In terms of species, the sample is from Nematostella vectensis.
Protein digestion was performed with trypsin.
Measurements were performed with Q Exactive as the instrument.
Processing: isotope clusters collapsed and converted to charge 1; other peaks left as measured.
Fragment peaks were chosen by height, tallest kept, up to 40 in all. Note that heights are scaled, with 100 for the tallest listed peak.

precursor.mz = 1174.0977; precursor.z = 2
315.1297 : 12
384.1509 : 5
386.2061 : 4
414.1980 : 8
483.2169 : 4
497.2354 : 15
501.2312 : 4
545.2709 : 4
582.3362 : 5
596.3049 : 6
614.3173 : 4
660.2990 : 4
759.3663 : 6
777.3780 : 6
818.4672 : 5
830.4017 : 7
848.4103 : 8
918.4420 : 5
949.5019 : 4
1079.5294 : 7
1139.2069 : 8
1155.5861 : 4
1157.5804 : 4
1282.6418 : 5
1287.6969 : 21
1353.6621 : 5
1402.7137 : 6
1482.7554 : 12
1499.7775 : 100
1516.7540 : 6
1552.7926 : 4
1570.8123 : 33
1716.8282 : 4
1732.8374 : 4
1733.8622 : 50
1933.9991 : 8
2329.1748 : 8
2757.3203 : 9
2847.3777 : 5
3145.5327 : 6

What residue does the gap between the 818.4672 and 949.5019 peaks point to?
The residue mass of methionine (M) is 131.0405, which matches the gap of 131.0347.

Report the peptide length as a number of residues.
Number of residues: 22.

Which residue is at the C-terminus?
K, lysine.

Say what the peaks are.
- y5, 582.3362
- y7 +HV, 818.4672
- y8 +M, 949.5019
- y11 +IPQ, 1287.6969
- y12 +D, 1402.7137
- y13 +P, 1499.7775
- y14 +A, 1570.8123
- y15 +Y, 1733.8622
- y17 +SI, 1933.9991
- b4, 315.1297
- b5 +V, 414.1980
- b6 +S, 501.2312
- b7 +I, 614.3173
- b8 +Y, 777.3780
- b9 +A, 848.4103
- y10-17, 1157.5804
- y13-17, 1482.7554
- y14-18, 1552.7926
- b6-18, 483.2169
- b7-18, 596.3049
- b8-18, 759.3663
- b9-18, 830.4017
- a5, 386.2061

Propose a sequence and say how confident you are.
AGADVSIYAPDIPQMHVINHAK [very high]

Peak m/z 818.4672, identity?
m/z 818.4672 = y7; the last 7 residues (HVINHAK), charge 1+.

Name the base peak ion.
The peak at m/z 1499.7775 is y13: the last 13 residues (PDIPQMHVINHAK), charge 1+.

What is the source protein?
DJ-1/PfpI domain-containing protein (NEMVEDRAFT_v1g176647, A7T5R8), residues 64 to 85 (shared; other genes: 1).